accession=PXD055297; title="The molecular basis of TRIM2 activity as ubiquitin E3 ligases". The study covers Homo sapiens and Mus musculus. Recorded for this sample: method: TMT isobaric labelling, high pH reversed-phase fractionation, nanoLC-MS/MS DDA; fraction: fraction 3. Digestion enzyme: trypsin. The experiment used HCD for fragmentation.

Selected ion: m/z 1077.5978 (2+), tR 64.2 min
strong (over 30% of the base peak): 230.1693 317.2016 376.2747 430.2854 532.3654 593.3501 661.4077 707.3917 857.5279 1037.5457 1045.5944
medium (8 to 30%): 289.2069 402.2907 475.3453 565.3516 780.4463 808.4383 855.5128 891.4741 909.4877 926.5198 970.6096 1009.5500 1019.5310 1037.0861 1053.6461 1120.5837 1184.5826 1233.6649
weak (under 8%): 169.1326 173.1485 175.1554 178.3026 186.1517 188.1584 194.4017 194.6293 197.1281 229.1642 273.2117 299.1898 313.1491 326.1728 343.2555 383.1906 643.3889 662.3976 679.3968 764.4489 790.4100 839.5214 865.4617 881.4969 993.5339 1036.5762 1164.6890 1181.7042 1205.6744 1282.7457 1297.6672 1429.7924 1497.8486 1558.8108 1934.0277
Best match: [+229.1629]-SLYNTTQM[+15.9949]LPVEGVK[+229.1629]
ID confidence: near certain, 99%
Calculated monoisotopic mass: 2153.1808 Da
Protein match: Neuroblastoma amplified sequence (Nbas, E9Q411)
Position in protein: 2211-2225
Order not fixed by the main ion series: P10-V11
Peak annotations: int. PV-CO 169.1326; int. PV 197.1281; whole tag 230.1693; a1 289.2069; b1 317.2016; int. PVE 326.1728; y1 376.2747; int. PVEG 383.1906; a2 402.2907; b2 430.2854; y2 475.3453; y3 532.3654; a3 565.3516; b3 593.3501; y4 661.4077; a4 679.3968; b4 707.3917; a5 780.4463; b5 808.4383; y6-H2O 839.5214; y6 857.5279; a6 881.4969; b6-H2O 891.4741; b6 909.4877; y7 970.6096; a7 1009.5500; b7-H2O 1019.5310; b7 1037.5457; p-CH4SO(2+) 1045.5944; y8-CH4SO 1053.6461; b8-CH4SO 1120.5837; y9-CH4SO 1181.7042; b8 1184.5826; b9-CH4SO 1233.6649; b9 1297.6672; y11-H2O 1429.7924; y12-CH4SO 1497.8486